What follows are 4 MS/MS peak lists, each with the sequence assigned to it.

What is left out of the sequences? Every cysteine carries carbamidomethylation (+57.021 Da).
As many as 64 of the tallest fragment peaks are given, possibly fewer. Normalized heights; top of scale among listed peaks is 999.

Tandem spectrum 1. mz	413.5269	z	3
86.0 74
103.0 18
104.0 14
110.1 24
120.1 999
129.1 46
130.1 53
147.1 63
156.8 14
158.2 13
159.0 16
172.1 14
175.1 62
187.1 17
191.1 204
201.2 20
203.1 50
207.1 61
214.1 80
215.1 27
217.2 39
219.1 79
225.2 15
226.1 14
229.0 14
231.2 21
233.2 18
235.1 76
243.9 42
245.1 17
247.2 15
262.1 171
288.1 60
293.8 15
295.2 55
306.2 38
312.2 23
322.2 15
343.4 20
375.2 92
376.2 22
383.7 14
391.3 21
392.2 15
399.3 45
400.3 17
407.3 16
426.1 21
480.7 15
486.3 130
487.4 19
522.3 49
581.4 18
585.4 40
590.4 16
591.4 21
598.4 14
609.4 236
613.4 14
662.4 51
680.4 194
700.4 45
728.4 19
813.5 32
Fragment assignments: immonium F 120.1, y3-H2O 2+ 191.1, b2-NH3 262.1, y4 486.3, y1 175.1, y2-NH3 295.2, y6 700.4, y3 399.3, y5 585.4, y7 813.5, immonium H 110.1, y2 312.2, b3 426.1, y4 13C 487.4, y3 13C 400.3
Sequence: FMM[Oxidation]LDVSSHR [0.85]; alternatively FM[Oxidation]MLDVSSHR [0.15]
Same sequence; the site is what is uncertain.
Molecular formula: C52H83N15O16S2
Matched intensity: 50%
Protein match: Myosin-B/C (O00936)
Organism: Toxoplasma gondii

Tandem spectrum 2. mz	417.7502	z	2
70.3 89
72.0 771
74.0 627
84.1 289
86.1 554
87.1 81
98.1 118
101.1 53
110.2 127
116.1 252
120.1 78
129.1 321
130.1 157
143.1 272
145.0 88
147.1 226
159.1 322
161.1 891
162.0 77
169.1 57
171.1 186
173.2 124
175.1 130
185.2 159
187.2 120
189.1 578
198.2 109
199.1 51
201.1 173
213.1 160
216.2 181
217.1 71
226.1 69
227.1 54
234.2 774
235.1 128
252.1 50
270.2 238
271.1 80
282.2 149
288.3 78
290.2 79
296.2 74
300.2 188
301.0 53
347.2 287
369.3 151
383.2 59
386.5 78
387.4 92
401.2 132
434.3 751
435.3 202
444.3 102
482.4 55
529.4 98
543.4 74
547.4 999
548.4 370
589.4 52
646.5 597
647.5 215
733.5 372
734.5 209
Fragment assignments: y5 547.4, a2 161.1, y2 234.2, immonium V 72.0, y4 434.3, a1 74.0, y6 646.5, b2 189.1, immonium L/I 86.1, y7 733.5, y5 13C 548.4, y1-H2O 129.1, y3 347.2, b3-H2O 270.2, y1 147.1, y6 13C 647.5, y7 13C 734.5, y4 13C 435.3, b2-H2O 171.1, y2-H2O 216.2, b4 401.2, y5-H2O 529.4, b3 288.3, b4-H2O 383.2
Sequence: TSVLSLSK [0.99]
Molecular formula: C36H67N9O13
Matched intensity: 67%
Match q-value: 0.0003
Protein match: Myosin-B/C (O00936)
Organism: Toxoplasma gondii

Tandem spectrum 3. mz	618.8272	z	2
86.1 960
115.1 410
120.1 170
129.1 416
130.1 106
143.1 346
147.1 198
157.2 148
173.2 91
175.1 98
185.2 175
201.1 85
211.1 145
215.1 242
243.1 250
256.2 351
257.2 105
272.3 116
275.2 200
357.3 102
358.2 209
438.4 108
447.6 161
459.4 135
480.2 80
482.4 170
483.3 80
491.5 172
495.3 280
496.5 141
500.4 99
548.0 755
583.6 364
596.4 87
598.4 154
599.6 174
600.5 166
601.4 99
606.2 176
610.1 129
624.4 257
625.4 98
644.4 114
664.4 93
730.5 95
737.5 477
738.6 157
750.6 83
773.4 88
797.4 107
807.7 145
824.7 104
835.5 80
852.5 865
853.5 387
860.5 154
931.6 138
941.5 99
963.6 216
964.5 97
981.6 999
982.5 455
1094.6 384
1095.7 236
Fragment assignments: y8 981.6, immonium L/I 86.1, y7 852.5, y9 2+ 548.0, y6 737.5, y8 13C 982.5, y1-H2O 129.1, a2 115.1, y7 13C 853.5, y9 1094.6, y10 2+ 583.6, b3 256.2, b2 143.1, y4 495.3, y5 624.4, y9 13C 1095.7, y2 275.2, y1 147.1, y8 2+ 491.5, y6 13C 738.6, parent-H2O 2+ 610.1, y3 438.4, a4 357.3, b5 500.4, y5 13C 625.4
Sequence: AALEDLEGYKK [0.99]
Molecular formula: C55H89N13O19
Matched intensity: 64%
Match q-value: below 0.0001
Protein match: Myosin-B/C (O00936)
Organism: Toxoplasma gondii

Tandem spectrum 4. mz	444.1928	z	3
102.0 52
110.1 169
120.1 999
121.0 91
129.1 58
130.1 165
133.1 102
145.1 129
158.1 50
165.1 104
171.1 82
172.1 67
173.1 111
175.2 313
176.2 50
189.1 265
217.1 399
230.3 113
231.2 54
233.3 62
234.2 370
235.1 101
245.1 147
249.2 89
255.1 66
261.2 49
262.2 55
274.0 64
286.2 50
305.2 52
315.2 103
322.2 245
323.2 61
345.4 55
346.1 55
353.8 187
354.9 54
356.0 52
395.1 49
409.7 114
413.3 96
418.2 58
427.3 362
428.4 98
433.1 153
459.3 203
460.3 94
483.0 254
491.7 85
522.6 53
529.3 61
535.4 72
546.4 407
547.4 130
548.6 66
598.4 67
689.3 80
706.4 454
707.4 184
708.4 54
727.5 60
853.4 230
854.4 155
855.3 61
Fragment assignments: immonium F 120.1, y5 706.4, y4 546.4, a2 234.2, y6 2+ 427.3, y1 175.2, y2 322.2, y6 853.4, y3 459.3, y5 2+ 353.8, y5 13C 707.4, immonium H 110.1, y6 13C 854.4, b2-NH3 245.1, y4 13C 547.4, y3 2+ or y5-H2O 3+ 230.3, y7 2+ 491.7, y5-NH3 689.3, y8 2+ 535.4, y4-NH3 529.3, b2 262.2, y2-NH3 305.2, y1-NH3 158.1
Sequence: NFSEFCSHFR [0.99]
Molecular formula: C59H79N17O17S
Matched intensity: 57%
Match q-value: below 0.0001
Protein match: Myosin-B/C (O00936)
Organism: Toxoplasma gondii

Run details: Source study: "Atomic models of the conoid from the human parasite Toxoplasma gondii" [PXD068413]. The sample analysed here came from Toxoplasma gondii. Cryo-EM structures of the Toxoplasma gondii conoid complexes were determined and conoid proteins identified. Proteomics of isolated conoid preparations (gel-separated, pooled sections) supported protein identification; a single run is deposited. The peptides come from proteins digested with trypsin. Spectrometer: Orbitrap Eclipse. The fragment scans are low resolution (about ±0.5 m/z).